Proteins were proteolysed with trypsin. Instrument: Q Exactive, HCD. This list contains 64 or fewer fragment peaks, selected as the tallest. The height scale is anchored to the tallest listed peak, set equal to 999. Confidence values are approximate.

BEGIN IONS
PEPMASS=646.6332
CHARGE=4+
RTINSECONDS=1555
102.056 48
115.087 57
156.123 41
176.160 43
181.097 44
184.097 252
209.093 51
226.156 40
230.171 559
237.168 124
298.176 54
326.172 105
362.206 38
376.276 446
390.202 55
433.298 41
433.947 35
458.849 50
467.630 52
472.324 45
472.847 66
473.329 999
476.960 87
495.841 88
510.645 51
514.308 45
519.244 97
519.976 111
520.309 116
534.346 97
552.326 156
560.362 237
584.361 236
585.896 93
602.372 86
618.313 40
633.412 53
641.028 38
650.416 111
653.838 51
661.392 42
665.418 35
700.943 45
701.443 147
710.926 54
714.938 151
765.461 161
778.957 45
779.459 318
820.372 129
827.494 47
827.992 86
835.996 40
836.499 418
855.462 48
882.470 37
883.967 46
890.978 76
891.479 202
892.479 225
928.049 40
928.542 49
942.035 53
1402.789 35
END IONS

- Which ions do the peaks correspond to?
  [(102.056, "imm(E)"), (230.171, "whole tag"), (237.168, "y2(2+)"), (298.176, "int(PK(+100.02)-CO)"), (326.172, "int(PK(+100.02))"), (376.276, "y1"), (433.947, "b5(3+)"), (472.847, "b2(2+)"), (473.329, "y2"), (476.960, "b6(3+)"), (519.976, "b7(3+)"), (520.309, "b7(3+)+i"), (552.326, "b8(3+)"), (584.361, "y3-H2O"), (585.896, "b4(2+)"), (602.372, "y3"), (650.416, "b5(2+)"), (661.392, "b10(3+)"), (701.443, "y4"), (714.938, "b6(2+)"), (779.459, "b7(2+)"), (827.992, "b8(2+)"), (942.035, "b9(2+)")]

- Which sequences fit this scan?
  (+229.16)-K(+229.16)K(+229.16)PEEEEPK(+100.02)VEPK(+229.16)
Match confidence: 0.90
Runners-up: none found

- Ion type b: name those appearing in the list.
  b2, b4, b5, b6, b7, b8, b9 and b10.

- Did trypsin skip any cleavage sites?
  The enzyme failed to cut after K1, giving a count of 1.

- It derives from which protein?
  Titin (Ttn, A2ASS6), residues 12746 to 12758.